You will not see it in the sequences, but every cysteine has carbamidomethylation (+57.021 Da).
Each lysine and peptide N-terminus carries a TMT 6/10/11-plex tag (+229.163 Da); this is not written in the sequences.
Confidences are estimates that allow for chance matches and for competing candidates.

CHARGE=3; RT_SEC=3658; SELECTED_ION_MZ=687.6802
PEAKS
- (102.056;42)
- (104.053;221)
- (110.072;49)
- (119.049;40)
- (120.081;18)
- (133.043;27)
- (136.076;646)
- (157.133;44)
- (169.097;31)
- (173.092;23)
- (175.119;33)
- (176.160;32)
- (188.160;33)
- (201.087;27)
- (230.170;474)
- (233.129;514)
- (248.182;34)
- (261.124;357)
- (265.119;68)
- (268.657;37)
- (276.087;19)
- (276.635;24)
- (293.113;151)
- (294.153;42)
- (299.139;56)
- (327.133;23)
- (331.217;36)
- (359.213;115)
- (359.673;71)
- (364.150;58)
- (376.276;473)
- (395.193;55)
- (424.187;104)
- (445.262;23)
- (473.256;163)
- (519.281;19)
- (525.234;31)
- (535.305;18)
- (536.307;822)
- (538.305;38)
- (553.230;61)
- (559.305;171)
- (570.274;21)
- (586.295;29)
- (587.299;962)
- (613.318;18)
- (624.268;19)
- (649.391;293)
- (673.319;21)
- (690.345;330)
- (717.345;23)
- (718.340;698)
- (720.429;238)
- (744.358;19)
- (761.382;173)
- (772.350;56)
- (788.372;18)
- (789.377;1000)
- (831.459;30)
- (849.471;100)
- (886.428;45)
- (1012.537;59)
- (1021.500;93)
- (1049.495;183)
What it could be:
- ENNMAPYYEALCK, probability 0.99
Formula: C85[13C]8H143N19[15N]2O27S2; Calculated monoisotopic mass: 2060.0113 Da; Bonds covered: 12 of 12; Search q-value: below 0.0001; Protein: 26S proteasome non-ATPase regulatory subunit 6 (Psmd6, Q99JI4); Position in protein: 47-59; Taxon: Mus musculus; Measured neutral mass: 2060.019 Da
Fragment assignments:
789.377 → b5
587.299 → b3
536.307 → y2
718.340 → b4
136.076 → imm(Y)
233.129 → int PY-CO
230.170 → whole tag
376.276 → y1
261.124 → int PY
690.345 → a4
649.391 → y3
720.429 → y4
104.053 → imm(M)
1049.495 → b7
761.382 → a5
559.305 → a3
473.256 → b2
293.113 → int YE
359.213 → b1
424.187 → int PYY
849.471 → y5
1021.500 → a7
265.119 → int YE-CO
553.230 → int PYYE
1012.537 → y6
364.150 → int YEA
772.350 → b5-NH3
299.139 → int YY-CO
886.428 → b6
102.056 → imm(E)
268.657 → y2++
331.217 → a1
169.097 → int AP
831.459 → y5-H2O
133.043 → imm(C(cam))
201.087 → int EA
173.092 → int EA-CO
445.262 → a2
327.133 → int YY
570.274 → b3-NH3
624.268 → int PYYEA
519.281 → y2-NH3

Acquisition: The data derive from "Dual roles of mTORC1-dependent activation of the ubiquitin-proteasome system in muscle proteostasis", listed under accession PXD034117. The sample was prepared from Mus musculus. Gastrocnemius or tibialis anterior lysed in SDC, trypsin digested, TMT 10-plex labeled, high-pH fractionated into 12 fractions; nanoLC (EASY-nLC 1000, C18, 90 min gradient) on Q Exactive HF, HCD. The protein sample was treated with trypsin for digestion. The mass spectrometer was Q Exactive HF.